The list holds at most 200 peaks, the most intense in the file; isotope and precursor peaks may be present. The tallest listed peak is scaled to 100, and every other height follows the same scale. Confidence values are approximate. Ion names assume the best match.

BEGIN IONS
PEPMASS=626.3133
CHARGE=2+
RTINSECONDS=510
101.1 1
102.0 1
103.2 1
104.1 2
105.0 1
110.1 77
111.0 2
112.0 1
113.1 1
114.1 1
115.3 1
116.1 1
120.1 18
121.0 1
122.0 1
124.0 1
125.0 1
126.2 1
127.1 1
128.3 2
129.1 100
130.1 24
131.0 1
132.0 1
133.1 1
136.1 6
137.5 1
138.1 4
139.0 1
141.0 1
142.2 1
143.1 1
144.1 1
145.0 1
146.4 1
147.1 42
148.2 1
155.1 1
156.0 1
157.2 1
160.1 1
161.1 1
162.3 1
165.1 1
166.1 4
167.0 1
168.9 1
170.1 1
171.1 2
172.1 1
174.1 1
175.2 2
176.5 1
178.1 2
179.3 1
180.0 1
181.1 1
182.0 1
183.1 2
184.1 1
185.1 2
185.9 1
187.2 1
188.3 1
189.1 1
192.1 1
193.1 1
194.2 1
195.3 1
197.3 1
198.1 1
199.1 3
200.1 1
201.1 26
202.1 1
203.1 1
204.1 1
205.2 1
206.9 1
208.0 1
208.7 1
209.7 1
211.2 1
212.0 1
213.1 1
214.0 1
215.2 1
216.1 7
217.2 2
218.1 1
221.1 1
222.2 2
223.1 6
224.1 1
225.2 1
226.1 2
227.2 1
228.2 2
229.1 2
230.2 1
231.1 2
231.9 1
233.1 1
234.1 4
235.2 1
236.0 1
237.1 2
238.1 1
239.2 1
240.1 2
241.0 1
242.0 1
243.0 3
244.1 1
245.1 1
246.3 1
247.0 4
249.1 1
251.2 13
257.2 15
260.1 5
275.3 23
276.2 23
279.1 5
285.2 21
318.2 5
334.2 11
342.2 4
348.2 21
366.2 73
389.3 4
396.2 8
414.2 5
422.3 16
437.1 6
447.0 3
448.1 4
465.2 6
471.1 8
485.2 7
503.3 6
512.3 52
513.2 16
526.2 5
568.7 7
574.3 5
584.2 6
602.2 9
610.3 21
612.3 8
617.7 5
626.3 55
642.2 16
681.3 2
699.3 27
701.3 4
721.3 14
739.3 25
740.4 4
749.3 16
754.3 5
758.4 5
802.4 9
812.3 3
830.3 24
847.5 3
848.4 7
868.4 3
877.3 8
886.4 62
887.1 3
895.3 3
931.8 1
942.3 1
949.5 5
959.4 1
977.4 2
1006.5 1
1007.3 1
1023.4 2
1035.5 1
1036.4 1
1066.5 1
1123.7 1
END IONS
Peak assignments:
147.1 → y1
275.3 → y2
422.3 → y3
610.3 → y5
739.3 → y6
886.4 → y7
512.3 → y8²⁺
229.1 → b2
366.2 → b3
513.2 → b4
642.2 → b5
699.3 → b6
830.3 → b7
129.1 → y1-H2O
257.2 → y2-H2O
721.3 → y6-H2O
868.4 → y7-H2O
348.2 → b3-H2O
812.3 → b7-H2O
201.1 → a2
485.2 → a4
802.4 → a7
110.1 → imm. H
120.1 → imm. F
740.4 → y6 iso1
Top hit: DLHFEGMFKK 99%
Modifications: none | Formula: C58H86N14O15S | Precursor mass error: +0.2 ppm | Bond coverage: 8 of 9 | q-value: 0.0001 | Precursor neutral mass: 1250.612 Da | Order taken from the database: D1-L2

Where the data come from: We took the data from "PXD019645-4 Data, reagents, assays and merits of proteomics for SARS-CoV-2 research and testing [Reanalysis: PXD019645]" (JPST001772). The enzyme used for digestion was trypsin. MS used: Orbitrap Fusion Lumos. Fragment m/z values are accurate only to about 0.5.